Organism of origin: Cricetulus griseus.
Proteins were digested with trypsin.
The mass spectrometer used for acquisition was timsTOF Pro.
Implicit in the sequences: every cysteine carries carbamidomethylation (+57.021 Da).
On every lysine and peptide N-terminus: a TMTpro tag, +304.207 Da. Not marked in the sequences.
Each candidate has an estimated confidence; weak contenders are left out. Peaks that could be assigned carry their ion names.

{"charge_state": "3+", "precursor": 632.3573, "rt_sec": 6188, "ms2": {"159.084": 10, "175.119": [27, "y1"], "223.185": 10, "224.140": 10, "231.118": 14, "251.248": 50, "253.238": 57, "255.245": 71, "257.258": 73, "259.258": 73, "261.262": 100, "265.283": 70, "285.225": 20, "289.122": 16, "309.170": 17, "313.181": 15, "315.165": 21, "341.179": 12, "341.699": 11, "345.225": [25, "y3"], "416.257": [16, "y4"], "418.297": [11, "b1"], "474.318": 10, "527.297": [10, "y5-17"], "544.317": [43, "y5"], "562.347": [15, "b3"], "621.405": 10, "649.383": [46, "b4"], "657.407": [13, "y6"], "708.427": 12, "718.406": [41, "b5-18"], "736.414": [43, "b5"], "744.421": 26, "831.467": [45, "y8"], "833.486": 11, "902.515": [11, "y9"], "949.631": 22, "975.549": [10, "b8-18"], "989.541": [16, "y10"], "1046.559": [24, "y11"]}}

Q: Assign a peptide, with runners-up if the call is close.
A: LGSSSLGSASSIQAAVR - 99%

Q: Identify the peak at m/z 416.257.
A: For m/z 416.257, the assignment is y4: the last 4 residues (AAVR), charge 1+.

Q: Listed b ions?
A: b1, b3, b4 and b5.